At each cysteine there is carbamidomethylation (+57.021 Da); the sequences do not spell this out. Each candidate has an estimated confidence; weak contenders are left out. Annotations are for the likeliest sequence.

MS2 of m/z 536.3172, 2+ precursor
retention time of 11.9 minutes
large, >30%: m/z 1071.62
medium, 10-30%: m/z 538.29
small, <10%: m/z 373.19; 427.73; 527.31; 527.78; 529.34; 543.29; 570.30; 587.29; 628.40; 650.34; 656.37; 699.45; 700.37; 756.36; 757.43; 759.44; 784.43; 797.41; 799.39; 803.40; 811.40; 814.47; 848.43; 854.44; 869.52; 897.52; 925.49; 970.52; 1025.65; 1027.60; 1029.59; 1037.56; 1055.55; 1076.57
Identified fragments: 373.19: b3, 527.31: prec-18^2, 529.34: y4, 543.29: b5, 628.40: y5, 656.37: b6, 699.45: y6, 784.43: b7, 814.47: y7, 869.52: a8, 897.52: b8, 1071.62: prec
Suggested sequence: TRDAVLQLR
Estimated probability: 0.99
Mods: none
Theoretical neutral mass: 1070.6196 Da
Explained intensity: 71%
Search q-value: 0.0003
From protein: Mitochondrial nicotinamide adenine dinucleotide transporter SLC25A51 (Slc25a51, Q5HZI9)
Protein positions: 65-73
Species: Mus musculus
Order not fixed by the main ion series: T1-R2

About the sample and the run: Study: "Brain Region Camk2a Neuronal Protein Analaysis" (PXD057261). This sample is of Mus musculus origin. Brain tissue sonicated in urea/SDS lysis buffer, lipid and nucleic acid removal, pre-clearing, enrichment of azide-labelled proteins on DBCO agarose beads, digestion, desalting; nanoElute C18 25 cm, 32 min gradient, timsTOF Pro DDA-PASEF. Sample details: extract: BONCAT-labelled protein enrichment (DBCO beads). Peptides were generated by digestion with trypsin. Instrument = timsTOF Pro.